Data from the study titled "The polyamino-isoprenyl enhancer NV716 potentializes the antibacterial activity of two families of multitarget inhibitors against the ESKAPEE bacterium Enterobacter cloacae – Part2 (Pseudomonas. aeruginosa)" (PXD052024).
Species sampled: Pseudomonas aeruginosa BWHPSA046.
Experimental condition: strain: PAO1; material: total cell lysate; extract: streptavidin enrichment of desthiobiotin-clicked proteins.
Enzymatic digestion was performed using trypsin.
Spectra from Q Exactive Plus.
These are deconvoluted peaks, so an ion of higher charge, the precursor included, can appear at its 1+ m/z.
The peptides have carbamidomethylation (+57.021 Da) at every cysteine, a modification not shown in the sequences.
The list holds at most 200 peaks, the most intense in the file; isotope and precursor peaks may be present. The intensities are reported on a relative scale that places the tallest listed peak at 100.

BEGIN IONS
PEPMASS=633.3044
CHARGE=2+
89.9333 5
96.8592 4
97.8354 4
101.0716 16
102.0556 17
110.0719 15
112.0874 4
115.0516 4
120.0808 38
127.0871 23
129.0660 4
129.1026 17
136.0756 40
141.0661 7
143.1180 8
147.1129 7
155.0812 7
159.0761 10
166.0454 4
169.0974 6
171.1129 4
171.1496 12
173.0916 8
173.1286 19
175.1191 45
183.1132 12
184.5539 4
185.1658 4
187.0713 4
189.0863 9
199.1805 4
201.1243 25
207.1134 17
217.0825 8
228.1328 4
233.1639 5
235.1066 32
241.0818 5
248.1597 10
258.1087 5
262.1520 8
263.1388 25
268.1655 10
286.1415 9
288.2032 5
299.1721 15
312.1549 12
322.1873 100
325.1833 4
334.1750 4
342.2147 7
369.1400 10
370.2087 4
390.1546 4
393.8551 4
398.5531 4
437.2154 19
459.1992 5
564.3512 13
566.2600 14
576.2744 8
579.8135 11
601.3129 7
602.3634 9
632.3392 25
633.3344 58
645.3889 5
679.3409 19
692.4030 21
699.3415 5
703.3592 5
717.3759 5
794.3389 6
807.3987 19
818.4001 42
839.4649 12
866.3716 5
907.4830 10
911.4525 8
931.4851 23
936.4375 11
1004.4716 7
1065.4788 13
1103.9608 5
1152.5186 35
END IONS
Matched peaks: 322.19: y2, 175.12: y1, 120.08: immonium F, 1152.52: y9, 201.12: b2, 173.13: a2, 437.22: y3, 807.40: y6, 679.34: y5, 102.06: immonium E, 101.07: immonium Q, 566.26: y4, 1065.48: y8, 312.15: b3-H2O, 183.11: b2-H2O, 936.44: y7, 112.09: immonium R-NH3
Sequence: ISEEQLEN(deam)FR
Certainty: 0.99
Mods: deamidation on N8; Molecular formula: C54H84N14O21; Calculated monoisotopic mass: 1264.5935 Da; Precursor mass error: +0.6 ppm; Species: Pseudomonas aeruginosa; Neutral mass: 1264.594 Da; Order taken from the database: none